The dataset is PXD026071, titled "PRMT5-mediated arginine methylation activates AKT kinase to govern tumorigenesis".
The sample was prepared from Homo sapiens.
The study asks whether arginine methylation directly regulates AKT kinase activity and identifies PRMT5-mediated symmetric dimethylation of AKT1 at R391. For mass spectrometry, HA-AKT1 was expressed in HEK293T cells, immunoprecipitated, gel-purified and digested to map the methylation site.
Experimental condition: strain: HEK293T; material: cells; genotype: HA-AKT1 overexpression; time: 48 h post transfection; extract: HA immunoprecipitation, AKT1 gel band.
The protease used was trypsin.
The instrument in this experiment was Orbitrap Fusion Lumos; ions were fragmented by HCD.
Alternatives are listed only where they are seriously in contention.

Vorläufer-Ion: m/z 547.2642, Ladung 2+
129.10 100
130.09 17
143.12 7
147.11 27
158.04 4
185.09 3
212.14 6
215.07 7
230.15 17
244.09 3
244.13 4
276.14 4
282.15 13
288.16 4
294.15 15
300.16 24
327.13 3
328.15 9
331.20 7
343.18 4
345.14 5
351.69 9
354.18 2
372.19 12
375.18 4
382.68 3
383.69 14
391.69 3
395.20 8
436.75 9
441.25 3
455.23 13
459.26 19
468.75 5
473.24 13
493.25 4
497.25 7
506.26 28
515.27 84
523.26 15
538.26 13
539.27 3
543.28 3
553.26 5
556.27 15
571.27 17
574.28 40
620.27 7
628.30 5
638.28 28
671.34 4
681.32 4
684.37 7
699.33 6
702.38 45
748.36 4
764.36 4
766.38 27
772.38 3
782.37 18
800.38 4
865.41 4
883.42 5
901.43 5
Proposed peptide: (fo)-EGIKDGATM(ox)K
Probability correct: 0.90
Modifications: formylation on the N-terminus and oxidation on M9 | Chemical formula: C44H76N12O18S | Monoisotopic mass: 1092.5121 Da | Error: +1.6 ppm | Share of listed intensity explained: 81% | Bonds covered: 9 of 9 | Observed mass: 1092.514 Da
Assigned peaks: {"129.10": "y1-H2O", "130.09": "y1-NH3", "147.11": "y1", "158.04": "b1", "215.07": "b2", "230.15": "y2-CH4SO", "244.09": "internal-DGA", "276.14": "y2-H2O", "294.15": "y2", "300.16": "a3", "328.15": "b3", "331.20": "y3-CH4SO", "345.14": "internal-DGAT", "351.69": "y7-CH4SO++", "372.19": "internal-KDGA", "375.18": "y7-NH3++", "383.69": "y7++", "391.69": "b8-H2O++", "395.20": "y3", "436.75": "y9-CH4SO++", "459.26": "y5-CH4SO", "468.75": "y9++", "515.27": "parent-CH4SO++", "523.26": "y5", "538.26": "parent-H2O++", "543.28": "a5", "553.26": "b5-H2O", "571.27": "b5", "574.28": "y6-CH4SO", "620.27": "y6-H2O", "628.30": "b6", "638.28": "y6", "671.34": "a7", "681.32": "b7-H2O", "699.33": "b7", "702.38": "y7-CH4SO", "748.36": "y7-H2O", "766.38": "y7", "772.38": "a8", "782.37": "b8-H2O", "800.38": "b8", "883.42": "b9-CH4SO"}